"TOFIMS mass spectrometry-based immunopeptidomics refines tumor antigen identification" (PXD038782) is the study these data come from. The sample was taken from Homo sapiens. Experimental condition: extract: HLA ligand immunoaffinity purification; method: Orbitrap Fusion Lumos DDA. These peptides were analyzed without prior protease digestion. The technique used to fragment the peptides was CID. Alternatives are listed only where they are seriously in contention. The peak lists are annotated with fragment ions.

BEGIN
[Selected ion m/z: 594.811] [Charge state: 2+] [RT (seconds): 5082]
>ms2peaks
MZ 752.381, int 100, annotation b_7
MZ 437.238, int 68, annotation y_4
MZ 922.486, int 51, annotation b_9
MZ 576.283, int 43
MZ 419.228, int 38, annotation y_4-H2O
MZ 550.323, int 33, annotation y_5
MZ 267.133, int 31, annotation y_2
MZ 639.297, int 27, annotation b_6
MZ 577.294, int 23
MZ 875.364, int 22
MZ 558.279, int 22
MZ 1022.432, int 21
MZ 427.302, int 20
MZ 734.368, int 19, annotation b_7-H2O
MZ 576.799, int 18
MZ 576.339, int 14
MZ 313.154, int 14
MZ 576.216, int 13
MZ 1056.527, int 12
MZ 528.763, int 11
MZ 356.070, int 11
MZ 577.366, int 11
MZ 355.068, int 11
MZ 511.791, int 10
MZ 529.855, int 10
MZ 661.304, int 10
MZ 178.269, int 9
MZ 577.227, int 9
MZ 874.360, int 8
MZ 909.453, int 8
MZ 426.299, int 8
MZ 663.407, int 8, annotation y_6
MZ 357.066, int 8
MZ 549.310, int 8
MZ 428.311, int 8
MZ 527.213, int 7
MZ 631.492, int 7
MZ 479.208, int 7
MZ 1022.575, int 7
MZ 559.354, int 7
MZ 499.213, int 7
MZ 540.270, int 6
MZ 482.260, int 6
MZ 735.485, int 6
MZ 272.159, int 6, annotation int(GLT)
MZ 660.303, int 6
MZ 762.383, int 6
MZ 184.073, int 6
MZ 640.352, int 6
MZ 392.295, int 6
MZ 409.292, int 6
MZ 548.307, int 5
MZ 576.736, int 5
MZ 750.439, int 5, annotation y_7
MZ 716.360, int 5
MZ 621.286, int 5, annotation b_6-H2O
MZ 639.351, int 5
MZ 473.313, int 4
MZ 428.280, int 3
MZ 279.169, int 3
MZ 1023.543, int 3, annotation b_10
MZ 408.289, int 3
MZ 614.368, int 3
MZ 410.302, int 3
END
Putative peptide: SYSTSLIGLTF (prob. 99%)
Modified residues: none
Calculated monoisotopic mass: 1187.6074 Da
Matched intensity: 44%
Bond coverage: 6 of 10
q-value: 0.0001
Precursor neutral mass: 1187.607 Da
Residues the ladder does not order: S1-T4, G8-L9